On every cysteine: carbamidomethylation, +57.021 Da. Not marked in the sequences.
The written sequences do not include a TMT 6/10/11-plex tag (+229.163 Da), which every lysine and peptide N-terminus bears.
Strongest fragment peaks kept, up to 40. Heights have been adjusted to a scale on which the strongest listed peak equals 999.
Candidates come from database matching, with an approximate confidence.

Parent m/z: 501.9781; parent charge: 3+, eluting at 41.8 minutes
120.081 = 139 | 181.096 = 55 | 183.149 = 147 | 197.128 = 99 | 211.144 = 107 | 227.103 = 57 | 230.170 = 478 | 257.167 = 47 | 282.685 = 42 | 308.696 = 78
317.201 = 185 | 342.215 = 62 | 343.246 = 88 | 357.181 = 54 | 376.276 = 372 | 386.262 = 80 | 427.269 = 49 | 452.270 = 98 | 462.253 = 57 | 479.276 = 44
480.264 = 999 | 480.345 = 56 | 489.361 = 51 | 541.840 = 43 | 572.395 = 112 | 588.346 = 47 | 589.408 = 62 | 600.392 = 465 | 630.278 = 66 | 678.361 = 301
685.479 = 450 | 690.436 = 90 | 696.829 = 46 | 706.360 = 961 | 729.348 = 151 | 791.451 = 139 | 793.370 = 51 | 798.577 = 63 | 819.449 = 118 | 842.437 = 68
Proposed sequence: SYPEILT[Dehydrated]LK [strong, 90%]
Modifications: dehydration on T7 | Formula: C66[13C]8H120N12[15N]2O18 | Error: +0.7 ppm | Share of listed intensity explained: 69% | Observed mass: 1502.912 Da | Residues the ladder does not order: P3-E4
Annotation:
120.081 = 139 none | 181.096 = 55 none | 183.149 = 147 none | 197.128 = 99 int LT[Dehydrated] | 211.144 = 107 none | 227.103 = 57 int PE | 230.170 = 478 cleaved tag | 257.167 = 47 none | 282.685 = 42 none | 308.696 = 78 none
317.201 = 185 b1 | 342.215 = 62 none | 343.246 = 88 y4++ | 357.181 = 54 none | 376.276 = 372 y1 | 386.262 = 80 none | 427.269 = 49 none | 452.270 = 98 a2 | 462.253 = 57 b2-H2O | 479.276 = 44 none
480.264 = 999 b2 | 480.345 = 56 none | 489.361 = 51 y2 | 541.840 = 43 none | 572.395 = 112 y3 | 588.346 = 47 none | 589.408 = 62 none | 600.392 = 465 none | 630.278 = 66 none | 678.361 = 301 a4
685.479 = 450 y4 | 690.436 = 90 none | 696.829 = 46 none | 706.360 = 961 b4 | 729.348 = 151 none | 791.451 = 139 a5 | 793.370 = 51 none | 798.577 = 63 y5 | 819.449 = 118 b5 | 842.437 = 68 none

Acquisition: The origin of the sample is Homo sapiens. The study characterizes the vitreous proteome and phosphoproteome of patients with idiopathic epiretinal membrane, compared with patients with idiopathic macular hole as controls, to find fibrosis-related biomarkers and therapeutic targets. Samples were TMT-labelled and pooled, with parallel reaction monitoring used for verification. The digestion used trypsin. Instrument: Orbitrap Exploris 480; fragmentation: HCD.